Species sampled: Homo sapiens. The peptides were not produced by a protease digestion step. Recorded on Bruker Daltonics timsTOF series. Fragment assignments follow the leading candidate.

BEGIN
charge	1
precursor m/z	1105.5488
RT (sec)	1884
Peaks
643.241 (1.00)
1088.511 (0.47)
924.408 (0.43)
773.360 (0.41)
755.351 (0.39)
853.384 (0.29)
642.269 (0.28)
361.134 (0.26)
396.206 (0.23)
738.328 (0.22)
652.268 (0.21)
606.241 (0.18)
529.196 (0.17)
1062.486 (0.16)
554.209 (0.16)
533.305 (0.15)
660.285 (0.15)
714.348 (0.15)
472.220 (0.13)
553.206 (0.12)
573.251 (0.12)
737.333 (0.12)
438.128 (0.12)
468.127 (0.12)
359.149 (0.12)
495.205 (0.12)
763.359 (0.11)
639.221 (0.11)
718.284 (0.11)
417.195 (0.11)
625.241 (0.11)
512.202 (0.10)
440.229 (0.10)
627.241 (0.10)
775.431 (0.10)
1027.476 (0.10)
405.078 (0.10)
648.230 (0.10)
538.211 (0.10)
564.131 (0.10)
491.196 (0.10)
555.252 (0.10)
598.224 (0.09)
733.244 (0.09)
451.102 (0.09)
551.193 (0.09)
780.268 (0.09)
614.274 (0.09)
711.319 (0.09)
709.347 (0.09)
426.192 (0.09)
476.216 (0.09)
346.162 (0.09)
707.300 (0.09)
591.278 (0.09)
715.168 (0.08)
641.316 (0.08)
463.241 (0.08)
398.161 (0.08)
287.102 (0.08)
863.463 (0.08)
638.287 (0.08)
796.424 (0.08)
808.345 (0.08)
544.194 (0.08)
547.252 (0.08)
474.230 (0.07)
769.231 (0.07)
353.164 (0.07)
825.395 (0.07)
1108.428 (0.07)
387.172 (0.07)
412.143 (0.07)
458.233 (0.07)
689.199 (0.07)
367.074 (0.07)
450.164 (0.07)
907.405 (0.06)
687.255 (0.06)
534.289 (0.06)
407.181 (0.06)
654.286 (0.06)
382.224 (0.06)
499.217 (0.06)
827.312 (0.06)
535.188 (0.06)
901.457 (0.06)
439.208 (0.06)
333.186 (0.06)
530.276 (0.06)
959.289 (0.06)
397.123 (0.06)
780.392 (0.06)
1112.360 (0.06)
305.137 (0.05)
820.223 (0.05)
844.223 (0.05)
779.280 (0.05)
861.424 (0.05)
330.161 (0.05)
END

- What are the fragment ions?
  333.186 (y2 +KW) | 533.305 (y4 +SI) | 775.431 (y6 +IE) | 573.251 (b5) | 660.285 (b6 +S) | 773.360 (b7 +I) | 901.457 (b8 +K) | 426.192 (b4-18) | 642.269 (b6-18) | 643.241 (b6-17) | 755.351 (b7-18) | 1088.511 (parent-17) | 330.161 (int ESI) | 417.195 (int SIES)

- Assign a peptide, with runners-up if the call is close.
  NESIESIKW
How sure: 99%
Alternatives: none close

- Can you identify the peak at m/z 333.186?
  Ion y2 is the peak at m/z 333.186: the last 2 residues (KW), charge 1+.